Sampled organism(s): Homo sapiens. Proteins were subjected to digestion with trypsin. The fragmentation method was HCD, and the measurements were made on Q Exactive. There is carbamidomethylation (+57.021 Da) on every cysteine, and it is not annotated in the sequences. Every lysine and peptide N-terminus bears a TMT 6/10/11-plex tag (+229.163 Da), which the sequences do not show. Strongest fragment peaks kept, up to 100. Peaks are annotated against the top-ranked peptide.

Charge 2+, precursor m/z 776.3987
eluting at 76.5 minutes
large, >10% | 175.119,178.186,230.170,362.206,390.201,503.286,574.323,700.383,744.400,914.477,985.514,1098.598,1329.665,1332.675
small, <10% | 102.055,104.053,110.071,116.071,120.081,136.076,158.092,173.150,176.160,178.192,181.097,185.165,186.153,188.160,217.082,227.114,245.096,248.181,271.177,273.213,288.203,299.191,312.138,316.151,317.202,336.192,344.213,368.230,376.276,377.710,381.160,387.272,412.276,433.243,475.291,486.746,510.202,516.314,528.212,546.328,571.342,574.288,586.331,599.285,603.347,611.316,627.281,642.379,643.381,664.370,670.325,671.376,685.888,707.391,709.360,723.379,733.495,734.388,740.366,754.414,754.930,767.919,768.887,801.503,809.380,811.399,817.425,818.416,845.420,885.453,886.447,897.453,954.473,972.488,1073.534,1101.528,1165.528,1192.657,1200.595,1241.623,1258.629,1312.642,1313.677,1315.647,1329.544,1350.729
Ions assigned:
- 175.119: y(1)+
- 288.203: y(2)+
- 387.272: y(3)+
- 516.314: y(4)+
- 603.347: y(5)+
- 734.388: y(6)+
- 390.201: b(1)+
- 503.286: b(2)+
- 574.323: b(3)+
- 671.376: b(4)+
- 818.416: b(5)+
- 1165.528: b(8)+
- 158.092: y(1)-NH3+
- 271.177: y(2)-NH3+
- 817.425: y(7)-CH4SO+
- 914.477: y(8)-CH4SO+
- 985.514: y(9)-CH4SO+
- 1098.598: y(10)-CH4SO+
- 754.414: b(5)-CH4SO+
- 885.453: b(6)-CH4SO+
- 972.488: b(7)-CH4SO+
- 1101.528: b(8)-CH4SO+
- 1200.595: b(9)-CH4SO+
- 1313.677: b(10)-CH4SO+
- 362.206: a(1)+
- 475.291: a(2)+
- 546.328: a(3)+
- 643.381: a(4)+
- 744.400: prec-CH4SO++
- 316.151: int. SEV
- 102.055: Imm-E
- 104.053: Imm-M
- 230.170: tag ion
Leading candidate: CLAPM[+15.9949]MSEVIR
Probability correct: 98%
Mods: oxidation on M5
Elemental formula: C62[13C]4H115N16[15N]O19S3
Precursor error: +0.4 ppm
Explained intensity: 63%
Bond coverage: 10 of 10
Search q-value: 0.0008
Neutral mass: 1550.783 Da